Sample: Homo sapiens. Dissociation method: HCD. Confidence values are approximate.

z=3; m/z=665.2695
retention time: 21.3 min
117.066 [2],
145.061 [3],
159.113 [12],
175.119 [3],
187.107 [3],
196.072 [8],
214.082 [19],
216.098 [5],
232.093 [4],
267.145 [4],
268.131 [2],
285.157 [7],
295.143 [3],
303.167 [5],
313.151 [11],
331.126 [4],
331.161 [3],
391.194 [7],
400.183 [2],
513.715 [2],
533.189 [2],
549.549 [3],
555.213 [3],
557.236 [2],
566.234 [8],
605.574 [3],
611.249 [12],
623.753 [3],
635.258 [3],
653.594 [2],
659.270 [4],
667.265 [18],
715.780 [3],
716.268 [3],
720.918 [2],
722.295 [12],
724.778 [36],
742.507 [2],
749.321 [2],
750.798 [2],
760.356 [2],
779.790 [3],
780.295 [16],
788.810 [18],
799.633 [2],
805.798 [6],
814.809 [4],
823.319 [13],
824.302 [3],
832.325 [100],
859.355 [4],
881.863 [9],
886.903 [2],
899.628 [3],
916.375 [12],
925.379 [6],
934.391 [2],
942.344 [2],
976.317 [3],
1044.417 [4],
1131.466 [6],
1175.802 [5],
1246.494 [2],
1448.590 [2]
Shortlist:
1. GSSVSQDSDSQGHSEDSER - 0.99
Mods: none | Error: -1.3 ppm | Species: Homo sapiens | Order not fixed by the main ion series: G1-S2, S10-Q11, E15-D16, S17-E18
Annotation: 117.066 -> a(2), 145.061 -> b(2), 159.113 -> int. SV-28, 175.119 -> y(1), 187.107 -> int. SV, 214.082 -> b(3)-18, 216.098 -> int. SQ, 232.093 -> b(3), 303.167 -> a(4), 313.151 -> b(4)-18, 331.126 -> int. SQD, 331.161 -> b(4), 391.194 -> y(3), 400.183 -> b(5)-18, 513.715 -> y(9)-18^2, 557.236 -> y(10)-18^2, 566.234 -> y(10)^2, 623.753 -> y(11)^2, 635.258 -> y(5), 659.270 -> parent-18^3, 667.265 -> y(12)^2, 715.780 -> y(13)-18^2, 716.268 -> y(13)-17^2, 722.295 -> y(6), 724.778 -> y(13)^2, 780.295 -> y(14)-17^2, 788.810 -> y(14)^2, 823.319 -> y(15)-18^2, 832.325 -> y(15)^2, 859.355 -> y(7), 881.863 -> y(16)^2, 916.375 -> y(8), 925.379 -> y(17)^2, 1131.466 -> y(10), 1246.494 -> y(11)